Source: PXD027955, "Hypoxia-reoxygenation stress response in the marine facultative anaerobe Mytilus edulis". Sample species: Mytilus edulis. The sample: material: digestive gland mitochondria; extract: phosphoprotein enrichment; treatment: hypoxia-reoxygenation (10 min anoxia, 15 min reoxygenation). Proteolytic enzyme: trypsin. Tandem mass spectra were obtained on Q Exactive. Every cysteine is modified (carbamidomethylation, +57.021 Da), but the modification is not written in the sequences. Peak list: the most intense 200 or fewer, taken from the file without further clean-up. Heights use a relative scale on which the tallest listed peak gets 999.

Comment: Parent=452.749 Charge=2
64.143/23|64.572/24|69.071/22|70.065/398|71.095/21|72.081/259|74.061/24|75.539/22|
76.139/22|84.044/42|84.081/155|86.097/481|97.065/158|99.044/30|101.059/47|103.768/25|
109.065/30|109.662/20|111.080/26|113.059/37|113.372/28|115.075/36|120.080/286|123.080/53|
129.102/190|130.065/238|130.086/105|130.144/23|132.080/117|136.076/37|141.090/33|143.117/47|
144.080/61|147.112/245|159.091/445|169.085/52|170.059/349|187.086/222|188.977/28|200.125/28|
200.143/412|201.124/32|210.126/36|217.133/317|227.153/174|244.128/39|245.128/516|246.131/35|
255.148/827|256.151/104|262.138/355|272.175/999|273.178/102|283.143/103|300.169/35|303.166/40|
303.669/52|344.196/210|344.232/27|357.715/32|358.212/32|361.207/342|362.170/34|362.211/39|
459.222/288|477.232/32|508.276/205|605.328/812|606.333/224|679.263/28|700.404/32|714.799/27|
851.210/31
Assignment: WLPFVDK
Probability correct: 0.99
Elemental formula: C46H65N9O10; Share of listed intensity explained: 65%; Bond coverage: 5 of 6; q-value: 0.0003; Residues the ladder does not order: W1-L2
Peak assignments: y(1)+ 147.112 | y(2)+ 262.138 | y(3)+ 361.207 | y(4)+ 508.276 | y(5)+ 605.328 | y(5)++ 303.166 | b(2)+ 300.169 | y(1)-H2O+ 129.102 | y(1)-NH3+ 130.086 | y(2)-H2O+ 244.128 | y(6)-H2O+ 700.404 | a(2)+ 272.175 | PF-CO internal 217.133 | PF internal 245.128 | PFV internal 344.196 | LPF internal 358.212 | FVD internal 362.170 | PFVD internal 459.222 | immonium P 70.065 | immonium V 72.081 | immonium K-NH3 84.081 | immonium L/I 86.097 | immonium F 120.080 | immonium W 159.091 | PF internal M+1 246.131 | a(2)+ M+1 273.178 | y(3)+ M+1 362.211 | y(5)+ M+1 606.333